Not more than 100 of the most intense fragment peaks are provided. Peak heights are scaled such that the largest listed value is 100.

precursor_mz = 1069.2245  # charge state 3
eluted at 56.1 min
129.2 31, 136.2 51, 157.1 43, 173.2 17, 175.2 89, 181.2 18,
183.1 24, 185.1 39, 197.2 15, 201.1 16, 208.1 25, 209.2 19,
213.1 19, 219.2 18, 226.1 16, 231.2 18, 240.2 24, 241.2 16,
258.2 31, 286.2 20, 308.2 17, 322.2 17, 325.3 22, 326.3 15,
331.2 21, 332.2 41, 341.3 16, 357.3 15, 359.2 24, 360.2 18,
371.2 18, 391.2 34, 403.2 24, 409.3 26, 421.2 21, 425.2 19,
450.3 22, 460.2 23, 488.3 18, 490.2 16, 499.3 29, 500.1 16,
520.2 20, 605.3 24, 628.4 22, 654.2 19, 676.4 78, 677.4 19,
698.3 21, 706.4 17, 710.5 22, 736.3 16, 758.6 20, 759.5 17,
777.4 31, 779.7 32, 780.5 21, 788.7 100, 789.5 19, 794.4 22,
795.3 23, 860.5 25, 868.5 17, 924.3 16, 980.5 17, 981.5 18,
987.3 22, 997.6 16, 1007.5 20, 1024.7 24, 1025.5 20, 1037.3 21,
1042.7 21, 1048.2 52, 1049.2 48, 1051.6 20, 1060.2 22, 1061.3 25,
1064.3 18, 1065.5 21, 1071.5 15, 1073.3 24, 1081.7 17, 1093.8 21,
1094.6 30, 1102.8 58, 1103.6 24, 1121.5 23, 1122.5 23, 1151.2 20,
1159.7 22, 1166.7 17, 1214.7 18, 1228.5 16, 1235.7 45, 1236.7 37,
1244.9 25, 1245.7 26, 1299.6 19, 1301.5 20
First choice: AIM[Oxidation]ASDLGLNPNSAGSDIRVPLPPLTEERR
P(correct): 99%
Next best: none in contention
PTMs: oxidation on M3; Mass error: -1.4 ppm; Bonds covered: 14 of 29; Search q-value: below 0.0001; Taxon: Escherichia coli
Annotated peaks:
157.1 → a2 or y1-18
175.2 → y1
185.1 → b2
331.2 → y2
332.2 → b3
403.2 → b4
460.2 → y3
490.2 → b5
605.3 → b6
758.6 → b16^2
788.7 → y13^2
997.6 → y8
1102.8 → y20^2
1159.7 → y21^2
1244.9 → y23^2
1301.5 → y24^2

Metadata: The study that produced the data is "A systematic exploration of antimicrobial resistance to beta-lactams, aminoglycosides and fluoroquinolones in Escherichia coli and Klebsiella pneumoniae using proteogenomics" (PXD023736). The origin of the sample is Escherichia coli. Conditions of this sample: material: cell pellet; medium: Mueller-Hinton II broth; time: overnight culture. Protein digestion was performed with trypsin. The fragmentation method was HCD, and the measurements were made on Orbitrap Fusion Lumos. Expect fragment mass errors of up to 0.5 m/z.